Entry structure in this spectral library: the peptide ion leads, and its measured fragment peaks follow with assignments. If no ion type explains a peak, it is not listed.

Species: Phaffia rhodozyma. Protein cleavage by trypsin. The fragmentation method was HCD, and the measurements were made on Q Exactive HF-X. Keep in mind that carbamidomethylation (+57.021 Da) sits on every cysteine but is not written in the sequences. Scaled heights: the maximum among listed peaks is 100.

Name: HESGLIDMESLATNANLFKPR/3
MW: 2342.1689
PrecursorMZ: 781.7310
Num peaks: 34
110.072 70 imm H
173.129 24 internal SL-CO
175.119 23 y1
201.123 21 internal SL
239.114 28 a2
249.098 20 b2-H2O
267.109 81 b2
272.172 100 y2
400.266 34 y3
506.724 16 b9^2
524.246 39 b5
530.798 20 y9^2
541.234 25 b10-H2O^2
547.335 44 y4
550.238 17 b10^2
566.317 18 y10^2
637.330 52 b6
660.418 21 y5
752.357 100 b7
774.463 47 y6
845.499 45 y7
883.397 36 b8
959.542 57 y8
1012.440 35 b9
1039.043 18 y19^2
1039.543 27 y19^2 13C
1043.564 20 y9-NH3
1060.590 100 y9
1081.462 70 b10-H2O
1099.472 53 b10
1114.605 22 y10-NH3
1131.627 93 y10
1212.559 17 b11
1331.743 22 y12
Match confidence: 99%